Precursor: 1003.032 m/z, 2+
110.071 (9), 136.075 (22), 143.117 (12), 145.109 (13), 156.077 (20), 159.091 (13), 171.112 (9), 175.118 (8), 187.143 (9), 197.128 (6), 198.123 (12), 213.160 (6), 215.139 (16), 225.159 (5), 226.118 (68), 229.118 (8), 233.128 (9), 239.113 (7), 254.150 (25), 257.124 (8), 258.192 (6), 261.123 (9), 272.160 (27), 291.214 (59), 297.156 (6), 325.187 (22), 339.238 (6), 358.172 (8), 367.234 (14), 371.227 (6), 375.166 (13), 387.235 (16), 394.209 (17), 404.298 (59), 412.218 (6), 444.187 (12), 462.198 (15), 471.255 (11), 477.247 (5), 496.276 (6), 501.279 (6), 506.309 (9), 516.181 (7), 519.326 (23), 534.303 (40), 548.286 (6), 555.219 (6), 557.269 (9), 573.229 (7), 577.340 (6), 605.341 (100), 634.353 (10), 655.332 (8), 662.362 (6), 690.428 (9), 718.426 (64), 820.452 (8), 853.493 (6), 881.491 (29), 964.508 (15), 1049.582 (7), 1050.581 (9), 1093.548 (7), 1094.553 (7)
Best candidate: GLTLVELWEGSSVDDIK[iTRAQ4plex], 99%
Formula: C87[13C]3H145N20[15N]O30; Explained intensity: 30%; Bond coverage: 9 of 16; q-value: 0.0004; Precursor neutral mass: 2004.049 Da
Fragment matches:
143.12: a2+
145.11: tag ion
159.09: immonium W
171.11: b2+
254.15: b3-H2O+
272.16: b3+
291.21: y1+
367.23: b4-H2O+
404.30: y2+
519.33: y3+
634.35: y4+
820.45: y6+
964.51: y8+
1093.55: y9+
1094.55: y9+ isotope

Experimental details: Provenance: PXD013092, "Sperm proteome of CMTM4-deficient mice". The sample analysed here came from Mus musculus. The sample: material: sperm; itraq mix: Cmtm4 knockout and wild type. The sample was digested using trypsin. Spectrometer: Q Exactive.